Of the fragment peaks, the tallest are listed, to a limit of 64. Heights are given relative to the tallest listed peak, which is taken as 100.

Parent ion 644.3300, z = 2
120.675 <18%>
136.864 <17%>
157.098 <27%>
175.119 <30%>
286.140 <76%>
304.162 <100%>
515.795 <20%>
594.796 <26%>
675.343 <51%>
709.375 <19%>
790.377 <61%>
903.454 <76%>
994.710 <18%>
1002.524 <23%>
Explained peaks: 175.119 y1+; 304.162 y2+; 675.343 y5+; 790.377 y6+; 903.454 y7+; 1002.524 y8+; 594.796 y10++; 157.098 b2+; 286.140 b3+
First choice: VGEVLDQKDER (0.99)
PTMs: none | Calculated monoisotopic mass: 1286.6466 Da | Precursor error: -0.9 ppm | Matched intensity: 84% | Bond coverage: 8 of 10 | Taxon: Arabidopsis thaliana | Precursor neutral mass: 1286.645 Da | Peptide ends: one end was not made by the enzyme | Residues the ladder does not order: Q7-D9

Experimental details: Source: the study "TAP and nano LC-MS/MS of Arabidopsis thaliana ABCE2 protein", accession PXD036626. Organism of origin: Arabidopsis thaliana. Sample details: material: cell suspension culture; treatment: bait: GSRhino-TAP-tagged ABCE2; extract: tandem affinity purification. Enzymatic digestion was performed using trypsin. The measurements were made on Orbitrap Exploris 240.